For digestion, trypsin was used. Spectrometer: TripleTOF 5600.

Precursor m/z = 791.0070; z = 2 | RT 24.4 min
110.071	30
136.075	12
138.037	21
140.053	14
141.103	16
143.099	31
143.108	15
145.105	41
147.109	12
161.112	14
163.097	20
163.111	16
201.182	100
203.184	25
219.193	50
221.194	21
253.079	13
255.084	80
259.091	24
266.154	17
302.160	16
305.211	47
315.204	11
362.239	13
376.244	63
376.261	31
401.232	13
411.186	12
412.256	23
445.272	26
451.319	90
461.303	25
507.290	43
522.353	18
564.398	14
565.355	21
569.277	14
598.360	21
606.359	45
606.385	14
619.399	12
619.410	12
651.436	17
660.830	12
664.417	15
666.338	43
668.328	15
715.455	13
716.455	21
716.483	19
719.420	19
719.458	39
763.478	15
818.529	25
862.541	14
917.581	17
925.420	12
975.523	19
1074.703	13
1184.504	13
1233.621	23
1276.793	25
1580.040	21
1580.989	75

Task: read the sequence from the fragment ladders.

Taking the precursor at m/z 791.0070 with its charge of 2+, we get a neutral mass of 1579.999 Da.

Series: y; read from: C-terminus; start: water plus a proton (19.018):
y1 451.319: +432.301 = K(+304.21)
y2 565.355: +114.036 = N
y3 664.417: +99.062 = V
y 1074.703: +410.286 = an open gap
Going from the last y ion to the whole peptide (MH+): 506.30 = a mass that would fit T + T, after taking off the terminal +304.21

b series, read from the N-terminus, starting from a proton (1.007):
b1 376.244: +375.237 = A with the terminal +304.21
b2 507.290: +131.046 = M
b3 606.359: +99.069 = V
b 917.581: +311.222 = an open gap
MH+ less water exceeds the last b ion by 645.42, corresponding to an open gap

So far the sequence reads [iTRAQ8plex]-AMV{311.222}VNK[iTRAQ8plex], with masses in place of the unread parts.

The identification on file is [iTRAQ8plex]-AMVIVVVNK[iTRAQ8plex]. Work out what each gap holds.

311.222 = IVV (calculated 311.221)
Its calculated mass is 1579.994 Da, and the precursor gives 1579.999.

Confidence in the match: high
What each peak is: [(451.32, "y1 +K[iTRAQ8plex]"), (565.36, "y2 +N"), (664.42, "y3 +V"), (1074.70, "y7"), (376.24, "b1 +[iTRAQ8plex]-A"), (507.29, "b2 +M"), (606.36, "b3 +V"), (917.58, "b6 +IVV"), (1580.99, "p"), (305.21, "cleaved tag")]